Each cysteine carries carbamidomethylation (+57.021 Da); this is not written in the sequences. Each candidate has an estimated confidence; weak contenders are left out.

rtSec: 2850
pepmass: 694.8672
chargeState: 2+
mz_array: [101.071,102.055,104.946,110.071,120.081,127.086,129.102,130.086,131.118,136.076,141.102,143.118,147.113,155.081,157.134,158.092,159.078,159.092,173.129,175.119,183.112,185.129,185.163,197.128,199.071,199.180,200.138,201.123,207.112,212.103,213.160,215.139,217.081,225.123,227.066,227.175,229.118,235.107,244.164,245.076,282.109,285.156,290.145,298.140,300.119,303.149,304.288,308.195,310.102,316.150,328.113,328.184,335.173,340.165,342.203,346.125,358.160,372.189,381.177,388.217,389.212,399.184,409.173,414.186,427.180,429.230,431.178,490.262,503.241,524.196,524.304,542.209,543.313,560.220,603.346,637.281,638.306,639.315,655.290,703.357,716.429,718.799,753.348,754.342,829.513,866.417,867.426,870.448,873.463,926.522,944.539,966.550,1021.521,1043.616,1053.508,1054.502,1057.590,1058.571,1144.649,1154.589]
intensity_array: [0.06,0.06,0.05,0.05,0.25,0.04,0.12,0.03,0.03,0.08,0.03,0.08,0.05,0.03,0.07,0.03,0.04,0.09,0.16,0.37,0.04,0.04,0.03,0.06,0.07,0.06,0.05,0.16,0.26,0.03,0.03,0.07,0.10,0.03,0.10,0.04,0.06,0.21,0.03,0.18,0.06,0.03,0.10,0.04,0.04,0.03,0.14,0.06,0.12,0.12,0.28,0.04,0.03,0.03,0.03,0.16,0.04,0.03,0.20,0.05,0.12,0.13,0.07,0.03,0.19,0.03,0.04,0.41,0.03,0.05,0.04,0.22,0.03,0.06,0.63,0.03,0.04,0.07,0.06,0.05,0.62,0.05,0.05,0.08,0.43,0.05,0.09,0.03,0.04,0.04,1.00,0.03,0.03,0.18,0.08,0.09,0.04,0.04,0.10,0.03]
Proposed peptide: EDTVDLLLTVDR (prob. 99%)
Modifications: none; Calculated monoisotopic mass: 1387.7195 Da; Bond coverage: 10 of 11; Protein match: Rhoptry protein ROP15 (TGGT1_211290, S7UKJ6); Location: 237-248; Protein's organism: Toxoplasma gondii; Stretches of unproven order: E1-D2
Annotated peaks:
102.055 a1
158.092 y1-NH3
173.129 int(TV-CO)
175.119 y1
183.112 int(TV-H2O)
197.128 int(LT-H2O)
199.180 int(LL-CO)
201.123 int(TV)
215.139 int(LT)
217.081 a2
227.066 b2-H2O
227.175 int(LL)
229.118 int(DL)
245.076 b2
290.145 y2
298.140 int(DTV-H2O)
316.150 int(DTV)
328.113 b3-H2O
328.184 int(VDL)
342.203 int(DLL)
346.125 b3
372.189 y3-NH3
389.212 y3
427.180 b4-H2O
429.230 int(TVDL)
431.178 int(DTVD)
490.262 y4
542.209 b5-H2O
560.220 b5
603.346 y5
655.290 b6-H2O
716.429 y6
829.513 y7
926.522 y8-H2O
944.539 y8
1043.616 y9
1144.649 y10

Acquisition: The sample was prepared from Toxoplasma gondii GT1. The study characterises Daughter Cell Scaffold proteins (DCS1, DCS2, PP2A-B2/DCS3) needed for cytokinetic abscission in Toxoplasma gondii tachyzoites. HA-tagged auxin-degradable strains and the parental Tir1 strain were used in anti-HA co-immunoprecipitations, with input and bound fractions analysed by mass spectrometry to find interacting partners. Sample details: material: tachyzoites. Proteolysis was carried out with trypsin. These spectra were measured on Q Exactive.